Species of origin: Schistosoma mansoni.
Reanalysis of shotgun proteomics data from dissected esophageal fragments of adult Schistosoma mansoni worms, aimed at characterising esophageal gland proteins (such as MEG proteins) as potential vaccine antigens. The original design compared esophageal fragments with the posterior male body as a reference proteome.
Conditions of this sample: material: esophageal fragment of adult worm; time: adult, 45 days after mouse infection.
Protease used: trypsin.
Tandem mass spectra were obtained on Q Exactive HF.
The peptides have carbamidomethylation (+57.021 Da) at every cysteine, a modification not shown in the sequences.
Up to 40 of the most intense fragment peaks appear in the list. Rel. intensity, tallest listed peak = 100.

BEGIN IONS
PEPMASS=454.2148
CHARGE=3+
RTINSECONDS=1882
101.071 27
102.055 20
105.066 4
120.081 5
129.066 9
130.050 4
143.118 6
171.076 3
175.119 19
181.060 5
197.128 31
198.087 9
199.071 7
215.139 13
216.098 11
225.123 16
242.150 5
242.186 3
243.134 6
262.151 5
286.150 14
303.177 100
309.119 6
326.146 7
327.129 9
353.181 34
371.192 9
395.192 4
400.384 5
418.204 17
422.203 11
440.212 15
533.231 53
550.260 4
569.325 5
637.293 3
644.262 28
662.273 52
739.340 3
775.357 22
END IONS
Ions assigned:
- y2, 303.18
- y4, 533.23
- y5, 662.27
- b3-H2O, 353.18
- y5-H2O, 644.26
- imm. Q, 101.07
- y6, 775.36
- a1, 102.06
- y1, 175.12
- y3, 418.20
- b2-H2O, 225.12
- b4-H2O, 440.21
- y2-NH3, 286.15
- a2, 215.14
- int QS, 216.10
- b3, 371.19
- int QS-H2O, 198.09
- b2, 243.13
- int LQ, 242.15
Candidates, best first:
* ELQSQLEDDQR: 99%
Mods: none
Chemical formula: C54H89N17O24
Mass error: -3.0 ppm
Cleavages seen: 8 of 10
Measured neutral mass: 1359.623 Da
Stretches of unproven order: E1-L2, S4-Q5